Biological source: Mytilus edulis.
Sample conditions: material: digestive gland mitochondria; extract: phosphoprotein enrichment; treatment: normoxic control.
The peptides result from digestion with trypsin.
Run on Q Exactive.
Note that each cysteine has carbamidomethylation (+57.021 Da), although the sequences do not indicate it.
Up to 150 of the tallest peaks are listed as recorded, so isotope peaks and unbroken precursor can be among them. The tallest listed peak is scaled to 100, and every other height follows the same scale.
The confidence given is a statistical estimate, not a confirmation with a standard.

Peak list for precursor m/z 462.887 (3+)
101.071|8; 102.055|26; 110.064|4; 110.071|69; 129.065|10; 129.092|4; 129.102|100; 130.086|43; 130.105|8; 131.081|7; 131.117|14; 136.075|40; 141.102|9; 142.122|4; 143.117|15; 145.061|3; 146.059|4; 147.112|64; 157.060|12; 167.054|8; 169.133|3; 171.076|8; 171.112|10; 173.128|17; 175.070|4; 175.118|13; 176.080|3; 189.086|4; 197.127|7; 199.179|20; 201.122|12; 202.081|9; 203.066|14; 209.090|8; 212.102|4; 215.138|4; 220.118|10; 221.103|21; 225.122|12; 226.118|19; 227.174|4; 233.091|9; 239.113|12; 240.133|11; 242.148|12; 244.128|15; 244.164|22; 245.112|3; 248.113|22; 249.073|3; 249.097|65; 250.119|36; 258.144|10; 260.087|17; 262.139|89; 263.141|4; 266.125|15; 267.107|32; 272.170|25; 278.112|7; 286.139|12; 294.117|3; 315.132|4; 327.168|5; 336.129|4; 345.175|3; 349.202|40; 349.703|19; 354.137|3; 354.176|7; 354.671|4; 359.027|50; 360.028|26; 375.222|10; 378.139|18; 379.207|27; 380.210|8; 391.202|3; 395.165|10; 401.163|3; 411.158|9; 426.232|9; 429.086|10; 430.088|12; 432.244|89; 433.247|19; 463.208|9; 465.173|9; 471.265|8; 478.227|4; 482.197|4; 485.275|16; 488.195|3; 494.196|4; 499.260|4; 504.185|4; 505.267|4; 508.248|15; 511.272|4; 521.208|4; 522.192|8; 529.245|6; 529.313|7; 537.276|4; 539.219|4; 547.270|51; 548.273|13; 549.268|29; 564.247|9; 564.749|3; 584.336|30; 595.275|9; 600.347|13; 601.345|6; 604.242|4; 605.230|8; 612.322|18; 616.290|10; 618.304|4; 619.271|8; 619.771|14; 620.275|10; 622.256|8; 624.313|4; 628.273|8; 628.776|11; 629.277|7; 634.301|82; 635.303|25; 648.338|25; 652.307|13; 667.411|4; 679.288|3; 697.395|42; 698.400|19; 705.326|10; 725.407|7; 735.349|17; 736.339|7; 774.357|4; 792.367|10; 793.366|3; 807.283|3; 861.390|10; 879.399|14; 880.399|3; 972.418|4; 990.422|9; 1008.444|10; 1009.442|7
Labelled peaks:
- 147.112: y1 +K
- 262.139: y2 +D
- 375.222: y3 +L
- 432.244: y4 +G
- 547.270: y5 +D
- 634.301: y6 +S
- 735.349: y7 +T
- 792.367: y8 +G
- 879.399: y9 +S
- 1008.444: y10 +E
- 242.148: b2 +IQ
- 379.207: b3 +H
- 508.248: b4 +E
- 595.275: b5 +S
- 652.307: b6 +G
- 129.102: y1-H2O
- 130.086: y1-NH3
- 244.128: y2-H2O
- 245.112: y2-NH3
- 616.290: y6-H2O
- 774.357: y8-H2O
- 861.390: y9-H2O
- 564.247: y11-H2O^2
- 628.273: y12-H2O^2
- 628.776: y12-NH3^2
- 225.122: b2-NH3
- 260.087: internal SDG
- 286.139: internal DGL
- 336.129: internal HES-H2O
- 354.137: internal HES
- 395.165: internal QHE
- 401.163: internal DGLD
- 411.158: internal HESG
- 482.197: internal QHES
- 101.071: imm Q
- 102.055: imm E
- 110.071: imm H
- 130.105: y1-H2O M+1
- 263.141: y2 M+1
- 380.210: b3 M+1
- 433.247: y4 M+1
- 548.273: y5 M+1
- 564.749: y11-H2O^2 M+1
- 629.277: y12-NH3^2 M+1
- 635.303: y6 M+1
- 793.366: y8 M+1
- 880.399: y9 M+1
- 1009.442: y10 M+1
First choice: IQHESGTSDGLDK
How sure: near certain, 99%
Competing matches: nothing close
Matched intensity: 45%
Taxon: Mytilus edulis
Precursor neutral mass: 1385.639 Da
Order not shown by the fragments: I1-Q2